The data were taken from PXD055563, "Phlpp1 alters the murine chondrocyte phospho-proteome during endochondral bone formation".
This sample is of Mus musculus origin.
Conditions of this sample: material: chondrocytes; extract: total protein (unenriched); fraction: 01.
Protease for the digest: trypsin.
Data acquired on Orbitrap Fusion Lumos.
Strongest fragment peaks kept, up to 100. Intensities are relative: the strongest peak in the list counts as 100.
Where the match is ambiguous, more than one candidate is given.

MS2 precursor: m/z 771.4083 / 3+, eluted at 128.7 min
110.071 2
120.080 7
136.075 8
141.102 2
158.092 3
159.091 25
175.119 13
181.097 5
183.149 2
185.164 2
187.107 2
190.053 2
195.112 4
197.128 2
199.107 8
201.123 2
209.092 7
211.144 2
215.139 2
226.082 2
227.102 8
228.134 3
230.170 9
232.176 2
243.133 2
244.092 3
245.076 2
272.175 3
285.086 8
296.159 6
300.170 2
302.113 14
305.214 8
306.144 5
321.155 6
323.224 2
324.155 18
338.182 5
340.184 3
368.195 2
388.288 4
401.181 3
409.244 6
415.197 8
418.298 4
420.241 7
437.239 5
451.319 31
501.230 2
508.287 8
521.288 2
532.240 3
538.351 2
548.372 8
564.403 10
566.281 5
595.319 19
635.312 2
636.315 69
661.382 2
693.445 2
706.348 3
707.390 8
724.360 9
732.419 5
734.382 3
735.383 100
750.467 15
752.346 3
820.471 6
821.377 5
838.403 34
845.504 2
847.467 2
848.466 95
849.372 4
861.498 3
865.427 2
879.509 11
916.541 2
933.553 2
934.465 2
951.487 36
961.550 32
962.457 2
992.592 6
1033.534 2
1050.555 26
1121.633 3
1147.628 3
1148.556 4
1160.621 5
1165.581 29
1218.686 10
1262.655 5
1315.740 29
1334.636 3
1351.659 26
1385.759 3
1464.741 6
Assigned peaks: y1 +R (175.12); y2 +Y (338.18); y4 +GL (508.29); y5 +S (595.32); y6 +E (724.36); y7 +N (838.40); y8 +I (951.49); y9 +V (1050.56); y10 +D (1165.58); y11 +W (1351.66); y12 +I (1464.74); b1 +[+304.2071]-D (420.24); b2 +T (521.29); b3 +D (636.32); b4 +V (735.38); b5 +I (848.47); b6 +I (961.55); b7 +W (1147.63); b8 +D (1262.66); y1-NH3 (158.09); y2-NH3 (321.16); y6-H2O (706.35); y7-NH3 (821.38); y8-NH3 (934.47); y9-NH3 (1033.53); y10-NH3 (1148.56); y11-NH3 (1334.64); a4 (707.39); a5 (820.47); a6 (933.55); int NE-H2O (226.08); int IN (228.13); int NE (244.09); int IW-CO (272.18); int IW (300.17); int WD (302.11); int WDV (401.18); int IWD (415.20); immonium Y (136.08); immonium W (159.09); tag ion (305.21)
Likeliest peptide: [+304.2071]-DTDVIIWDVINESGLYR - 99%
Calculated mass: 2311.2021 Da
Explained intensity: 67%
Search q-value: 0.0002
Neutral mass: 2311.203 Da